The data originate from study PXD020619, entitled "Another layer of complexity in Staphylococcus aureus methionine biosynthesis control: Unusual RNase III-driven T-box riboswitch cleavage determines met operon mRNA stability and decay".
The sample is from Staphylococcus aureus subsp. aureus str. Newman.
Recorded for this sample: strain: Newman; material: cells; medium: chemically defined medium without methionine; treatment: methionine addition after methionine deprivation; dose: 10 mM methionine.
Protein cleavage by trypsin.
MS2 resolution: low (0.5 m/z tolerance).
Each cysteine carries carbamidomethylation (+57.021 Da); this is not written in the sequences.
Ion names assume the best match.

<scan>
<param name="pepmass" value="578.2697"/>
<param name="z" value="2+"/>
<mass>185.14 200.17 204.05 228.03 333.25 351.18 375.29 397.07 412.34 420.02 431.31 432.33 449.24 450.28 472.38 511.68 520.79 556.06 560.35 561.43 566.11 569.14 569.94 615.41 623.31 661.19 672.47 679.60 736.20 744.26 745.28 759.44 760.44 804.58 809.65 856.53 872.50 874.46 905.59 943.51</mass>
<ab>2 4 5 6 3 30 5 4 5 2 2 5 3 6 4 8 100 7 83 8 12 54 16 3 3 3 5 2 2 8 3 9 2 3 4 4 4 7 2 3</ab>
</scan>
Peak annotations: 185.14: y(1) | 397.07: b(3) | 412.34: y(3) | 520.79: y(8) 2+ | 569.14: parent-H2O 2+ | 615.41: b(5) | 672.47: y(5) | 744.26: b(6) | 745.28: b(6) isotope | 759.44: y(6) | 760.44: y(6) isotope | 856.53: y(7)-H2O | 872.50: b(7) | 874.46: y(7) | 943.51: a(8)
Best hit: DR(+10.01)DSMEQVR(+10.01)
Reliability: 0.99
Calculated monoisotopic mass: 1154.5253 Da
Mass error: -0.4 ppm
Intensity explained: 48%
Bond coverage: 8 of 8
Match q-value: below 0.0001
Order not fixed by the main ion series: none